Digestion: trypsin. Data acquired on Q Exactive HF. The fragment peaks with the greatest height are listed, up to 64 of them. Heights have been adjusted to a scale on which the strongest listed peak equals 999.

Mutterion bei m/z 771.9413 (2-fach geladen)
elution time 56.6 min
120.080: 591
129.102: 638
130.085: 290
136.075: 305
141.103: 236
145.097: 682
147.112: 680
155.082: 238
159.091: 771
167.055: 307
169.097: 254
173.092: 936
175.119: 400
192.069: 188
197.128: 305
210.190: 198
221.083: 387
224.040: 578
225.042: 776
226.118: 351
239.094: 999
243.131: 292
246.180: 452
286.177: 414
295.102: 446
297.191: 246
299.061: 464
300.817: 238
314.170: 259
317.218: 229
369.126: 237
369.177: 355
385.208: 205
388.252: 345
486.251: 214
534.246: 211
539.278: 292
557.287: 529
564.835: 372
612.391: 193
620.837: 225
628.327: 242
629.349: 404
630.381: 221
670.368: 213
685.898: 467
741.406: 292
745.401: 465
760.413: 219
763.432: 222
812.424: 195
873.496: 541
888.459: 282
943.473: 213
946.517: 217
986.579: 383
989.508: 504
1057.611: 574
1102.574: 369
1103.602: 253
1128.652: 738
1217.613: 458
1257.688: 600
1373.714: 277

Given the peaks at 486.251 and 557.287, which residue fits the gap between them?
Gap of 71.036 observed, consistent with residue mass 71.037 for alanine (A).

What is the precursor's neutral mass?
Neutral mass = 2 × (m/z − 1.00728) = 1541.868 Da.

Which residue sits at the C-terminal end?
K (lysine).

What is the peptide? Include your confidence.
TAIEAALKDLEAAVK, 99%

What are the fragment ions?
m/z 173.092: b2
m/z 1128.652: y11
m/z 145.097: a2
m/z 147.112: y1
m/z 129.102: y1-H2O
m/z 1257.688: y12
m/z 1057.611: y10
m/z 873.496: y8
m/z 557.287: b6
m/z 685.898: y13^2+
m/z 745.401: y7
m/z 246.180: y2
m/z 286.177: b3
m/z 629.349: y12^2+
m/z 986.579: y9
m/z 564.835: y11^2+
m/z 388.252: y4
m/z 243.131: IE internal
m/z 539.278: b6-H2O
m/z 130.085: y1-NH3
m/z 314.170: AIE internal
m/z 155.082: b2-H2O
m/z 317.218: y3
m/z 620.837: y12-NH3^2+
m/z 763.432: p-NH3^2+
m/z 630.381: y6
m/z 486.251: b5
m/z 670.368: b7

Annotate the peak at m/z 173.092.
The signal at m/z 173.092 corresponds to b2, namely the first 2 residues (TA), charge 1+.

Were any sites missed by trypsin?
Number missed: 1, directly after K8.

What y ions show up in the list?
y1, y2, y3, y4, y6, y7, y8, y9, y10, y11, y12 and y13.